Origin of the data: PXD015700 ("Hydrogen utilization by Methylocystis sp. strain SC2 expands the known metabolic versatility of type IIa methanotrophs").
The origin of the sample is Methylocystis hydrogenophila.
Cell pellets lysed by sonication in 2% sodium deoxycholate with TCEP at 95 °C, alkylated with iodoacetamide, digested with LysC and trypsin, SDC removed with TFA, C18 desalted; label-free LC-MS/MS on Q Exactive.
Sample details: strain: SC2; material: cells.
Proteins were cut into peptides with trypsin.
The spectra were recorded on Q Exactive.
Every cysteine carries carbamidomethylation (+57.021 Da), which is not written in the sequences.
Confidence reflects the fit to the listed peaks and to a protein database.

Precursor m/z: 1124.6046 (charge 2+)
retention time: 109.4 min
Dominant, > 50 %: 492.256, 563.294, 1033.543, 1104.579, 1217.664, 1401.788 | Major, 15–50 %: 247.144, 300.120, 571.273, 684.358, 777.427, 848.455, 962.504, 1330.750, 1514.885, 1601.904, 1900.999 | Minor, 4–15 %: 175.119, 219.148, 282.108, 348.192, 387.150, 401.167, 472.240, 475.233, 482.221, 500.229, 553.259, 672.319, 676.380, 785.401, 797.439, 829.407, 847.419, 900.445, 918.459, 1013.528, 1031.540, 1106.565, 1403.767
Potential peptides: {"FVTPSDSLAILAANATIAPGYR": "confident, 99%"}
Chemical formula: C102H162N26O31
Monoisotopic mass: 2247.1899 Da
Explained intensity: 86%
Precursor neutral mass: 2247.195 Da
Annotation: 175.12 -> y1, 219.15 -> a2, 247.14 -> b2, 282.11 -> int PSD-H2O, 300.12 -> int PSD, 348.19 -> b3, 387.15 -> int PSDS, 401.17 -> int TPSD, 475.23 -> y4-NH3, 492.26 -> y4, 563.29 -> y5, 571.27 -> int PSDSLA, 676.38 -> y6, 777.43 -> y7, 829.41 -> b8-H2O, 847.42 -> b8, 848.46 -> y8, 900.45 -> b9-H2O, 918.46 -> b9, 962.50 -> y9, 1013.53 -> b10-H2O, 1031.54 -> b10, 1033.54 -> y10, 1104.58 -> y11, 1217.66 -> y12, 1330.75 -> y13, 1401.79 -> y14, 1601.90 -> y16, 1901.00 -> y19